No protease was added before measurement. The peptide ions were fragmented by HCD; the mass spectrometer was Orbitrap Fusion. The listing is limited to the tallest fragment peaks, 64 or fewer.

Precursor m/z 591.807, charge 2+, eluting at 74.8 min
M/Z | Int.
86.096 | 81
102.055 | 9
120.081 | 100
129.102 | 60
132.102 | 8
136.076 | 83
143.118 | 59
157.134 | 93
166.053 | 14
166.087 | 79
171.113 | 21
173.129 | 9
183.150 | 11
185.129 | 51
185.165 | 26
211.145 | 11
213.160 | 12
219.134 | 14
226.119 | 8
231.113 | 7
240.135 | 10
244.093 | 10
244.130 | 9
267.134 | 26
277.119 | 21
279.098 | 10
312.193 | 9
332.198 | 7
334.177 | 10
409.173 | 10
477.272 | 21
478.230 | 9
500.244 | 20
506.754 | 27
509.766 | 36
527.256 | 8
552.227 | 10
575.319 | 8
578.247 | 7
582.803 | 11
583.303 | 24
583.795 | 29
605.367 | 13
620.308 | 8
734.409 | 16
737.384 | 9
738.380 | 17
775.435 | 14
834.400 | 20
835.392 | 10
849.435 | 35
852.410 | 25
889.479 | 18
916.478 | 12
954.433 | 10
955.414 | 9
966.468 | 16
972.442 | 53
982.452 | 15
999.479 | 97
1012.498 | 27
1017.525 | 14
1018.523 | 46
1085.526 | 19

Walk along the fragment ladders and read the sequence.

Precursor neutral mass is 1181.599 Da (m/z 591.807, charge state 2+).

y-ion series, C-terminus onward, starting at 19.018 (water plus a proton):
y1 166.087: +147.069 = F
y2 267.134: +101.047 = T
y4 477.272: +210.138 = a gap, perhaps L/I + P
y5 605.367: +128.095 = K
y6 734.409: +129.042 = E
y7 849.435: +115.026 = D
y8 1012.498: +163.063 = Y
Whole peptide (MH+) minus the last y ion: 170.11 = a gap, perhaps A + V, or G + L/I

b series, N-terminal end first, starting from the mass of a proton (1.007):
b2 171.113: +170.106 = a gap, perhaps A + V, or G + L/I
b3 334.177: +163.064 = Y
b5 578.247: +244.070 = a gap, perhaps D + E, or M(+15.99) + P
b ion 916.478: +338.231 = residues left unassigned
b ion 1017.525: +101.047 = T
Beyond the last b ion, up to the whole peptide (MH+, less water): 147.07 = F

Putting the steps together: [170.106]YDEK[210.138]TF. This is not a full sequence.

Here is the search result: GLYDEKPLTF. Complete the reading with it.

GL accounts for the 170.106 gap (calc. 170.106).
PL accounts for the 210.138 gap (calc. 210.137).
Total: 1181.597 Da calculated, 1181.599 Da from the precursor.

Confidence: 0.99
Ion assignments: 166.087: y1, 267.134: y2, 477.272: y4, 605.367: y5, 734.409: y6, 849.435: y7, 1012.498: y8, 506.754: y8^2, 171.113: b2, 334.177: b3, 578.247: b5, 916.478: b8, 1017.525: b9, 143.118: a2, 582.803: parent-H2O^2, 183.150: int PL-CO, 211.145: int PL, 279.098: int YD, 312.193: int PLT, 86.096: immonium L/I, 102.055: immonium E, 120.081: immonium F, 136.076: immonium Y
Looks chimeric with: ALFDKSINEF, charge 2, m/z 592.31; its peaks: 185.129: b2, 332.198: b3, 409.173: y3, 575.319: b5, 737.384: y6, 775.435: b7, 852.410: y7, 889.479: b8, 999.479: y8, 1018.523: b9